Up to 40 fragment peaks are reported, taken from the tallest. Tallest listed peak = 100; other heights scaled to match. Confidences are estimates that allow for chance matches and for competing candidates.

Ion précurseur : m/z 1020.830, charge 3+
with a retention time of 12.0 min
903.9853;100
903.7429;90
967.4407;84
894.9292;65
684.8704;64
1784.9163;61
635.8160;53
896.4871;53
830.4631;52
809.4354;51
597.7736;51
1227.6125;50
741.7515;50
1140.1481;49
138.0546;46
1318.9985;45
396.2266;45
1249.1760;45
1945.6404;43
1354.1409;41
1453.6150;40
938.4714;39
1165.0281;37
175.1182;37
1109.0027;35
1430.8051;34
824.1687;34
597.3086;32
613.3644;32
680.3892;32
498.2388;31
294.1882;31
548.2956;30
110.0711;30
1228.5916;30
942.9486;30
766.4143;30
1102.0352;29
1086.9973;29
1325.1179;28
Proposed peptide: (tmtpro)-EVFESM(ox)NLTAYDLSVDTLDVHADR (prob. 90%)
Modified residues: a TMTpro tag on the N-terminus and oxidation on M6 | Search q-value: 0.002 | From protein: AMP deaminase 2 (AMPD2, Q01433) | Location: 404-427 | Taxon: Homo sapiens | Neutral mass: 3059.468 Da
Peaks accounted for: [(809.4354, "b(4)"), (175.1182, "y(1)"), (597.3086, "y(5)"), (680.3892, "b(3)"), (498.2388, "y(4)"), (110.0711, "imm. H")]

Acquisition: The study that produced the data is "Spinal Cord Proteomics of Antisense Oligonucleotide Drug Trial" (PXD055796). organism=Homo sapiens. The peptides result from digestion with trypsin. Acquired on Orbitrap Astral with HCD.